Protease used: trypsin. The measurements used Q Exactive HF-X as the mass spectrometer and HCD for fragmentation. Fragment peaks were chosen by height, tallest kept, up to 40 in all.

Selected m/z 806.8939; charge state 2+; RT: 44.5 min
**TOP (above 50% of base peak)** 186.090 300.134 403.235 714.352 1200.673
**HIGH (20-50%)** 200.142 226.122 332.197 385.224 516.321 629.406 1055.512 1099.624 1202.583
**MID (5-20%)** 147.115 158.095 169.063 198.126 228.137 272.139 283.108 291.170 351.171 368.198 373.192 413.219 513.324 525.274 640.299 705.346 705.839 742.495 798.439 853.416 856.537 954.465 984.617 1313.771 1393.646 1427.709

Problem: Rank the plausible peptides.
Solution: NAPQFTTNVDSFSGK, 0.99

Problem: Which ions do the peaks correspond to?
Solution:
147.115	y1
158.095	a2
169.063	b2-NH3
186.090	b2
291.170	y3
373.192	int(PQF)
525.274	y5
640.299	y6
705.346	y13-H2O++
705.839	y13-NH3++
714.352	y13++
853.416	y8
954.465	y9
1055.512	y10
1202.583	y11
1427.709	y13
Probable second peptide in the scan: ANNITDQNLIIAGQK [z=2] - b3 300.134, y3 332.197, y4 403.235, b4 413.219, y5 516.321, y6 629.406, y7 742.495, y8 856.537, y10 1099.624, y11 1200.673